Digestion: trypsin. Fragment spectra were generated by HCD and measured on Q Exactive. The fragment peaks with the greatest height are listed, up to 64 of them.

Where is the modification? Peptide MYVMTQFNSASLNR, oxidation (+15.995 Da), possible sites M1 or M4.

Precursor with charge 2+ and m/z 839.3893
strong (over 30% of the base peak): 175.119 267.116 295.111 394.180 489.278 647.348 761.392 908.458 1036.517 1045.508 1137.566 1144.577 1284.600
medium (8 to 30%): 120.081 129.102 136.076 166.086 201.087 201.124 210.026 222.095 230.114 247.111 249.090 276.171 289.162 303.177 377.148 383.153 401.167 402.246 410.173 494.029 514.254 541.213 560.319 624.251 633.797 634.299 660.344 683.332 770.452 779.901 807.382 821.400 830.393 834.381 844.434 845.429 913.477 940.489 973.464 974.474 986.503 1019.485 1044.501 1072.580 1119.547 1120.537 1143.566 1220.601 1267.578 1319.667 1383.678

The position is M4, as in MYVM(ox)TQFNSASLNR. b2 at 295.111, b3 at 394.180 and y11 at 1284.600 will fit M4 but will not fit M1.

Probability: 0.99
Identified fragments: {"immonium F": 120.081, "immonium Y": 136.076, "y1": 175.119, "int SL": 201.124, "int TQ": 230.114, "int VM(ox)": 247.111, "int M(ox)T": 249.090, "a2": 267.116, "y2": 289.162, "b2": 295.111, "int M(ox)TQ": 377.148, "b3": 394.180, "y3": 402.246, "int YVM(ox)": 410.173, "y4": 489.278, "b4": 541.213, "y5": 560.319, "b5-H2O": 624.251, "y11-H2O^2": 633.797, "y11-H2O^2 M+1": 634.299, "y6": 647.348, "y12-H2O^2": 683.332, "y7": 761.392, "y8": 908.458, "y9-NH3": 1019.485, "y9": 1036.517, "y10-H2O": 1119.547, "y10-NH3": 1120.537, "y10": 1137.566, "y11-CH4SO": 1220.601, "y11-NH3": 1267.578, "y11": 1284.600, "y12-CH4SO": 1319.667, "y12": 1383.678}